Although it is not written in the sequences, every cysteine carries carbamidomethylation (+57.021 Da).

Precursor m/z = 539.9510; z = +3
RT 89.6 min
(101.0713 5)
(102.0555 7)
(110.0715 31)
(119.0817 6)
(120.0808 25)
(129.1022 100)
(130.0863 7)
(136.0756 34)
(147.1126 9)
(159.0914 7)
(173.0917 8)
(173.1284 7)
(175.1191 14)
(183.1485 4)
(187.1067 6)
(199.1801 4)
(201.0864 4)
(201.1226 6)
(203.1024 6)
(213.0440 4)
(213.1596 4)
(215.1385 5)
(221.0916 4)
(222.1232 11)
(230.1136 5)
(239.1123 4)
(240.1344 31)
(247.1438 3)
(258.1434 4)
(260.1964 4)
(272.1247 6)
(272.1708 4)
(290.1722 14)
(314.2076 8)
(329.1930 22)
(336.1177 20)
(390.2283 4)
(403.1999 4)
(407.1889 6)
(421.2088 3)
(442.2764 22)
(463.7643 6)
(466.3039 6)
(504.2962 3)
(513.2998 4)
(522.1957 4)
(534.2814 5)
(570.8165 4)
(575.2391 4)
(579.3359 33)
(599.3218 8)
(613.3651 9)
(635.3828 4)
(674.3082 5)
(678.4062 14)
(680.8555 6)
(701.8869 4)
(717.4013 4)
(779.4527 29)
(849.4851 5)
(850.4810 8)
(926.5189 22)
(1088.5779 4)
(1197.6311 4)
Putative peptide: EKYGDVFTVHLGPR
Confidence in the match: confident, 99%
Elemental formula: C74H112N20O21
Calculated mass: 1616.8311 Da
Mass error: +0.0 ppm
Share of listed intensity explained: 61%
Backbone bonds with an ion: 12 of 13
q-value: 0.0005
Neutral mass: 1616.831 Da
Order taken from the database: E1-K2
Marked peaks: {"102.06": "a1", "110.07": "immonium H", "120.08": "immonium F", "136.08": "immonium Y", "173.13": "int TV-CO", "175.12": "y1", "201.12": "int TV", "221.09": "int YG", "240.13": "b2-H2O", "247.14": "int VF", "258.14": "b2", "272.12": "int GDV", "272.17": "y2", "290.17": "y5^2", "329.19": "y3", "336.12": "int YGD", "390.23": "y7^2", "403.20": "b3-H2O", "421.21": "b3", "442.28": "y4", "463.76": "y8^2", "504.30": "y9-H2O^2", "513.30": "y9^2", "534.28": "precursor-NH3^3", "570.82": "y10^2", "575.24": "b5-H2O", "579.34": "y5", "599.32": "y11^2", "674.31": "b6-H2O", "678.41": "y6", "680.86": "y12^2", "779.45": "y7", "926.52": "y8", "1197.63": "y11"}

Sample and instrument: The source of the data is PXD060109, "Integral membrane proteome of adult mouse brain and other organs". The sample originates from Mus musculus. Recorded for this sample: genotype: wild type; material: intestine; extract: integral membrane fraction (carbonate-extracted); time: adult. Proteins were proteolysed with trypsin.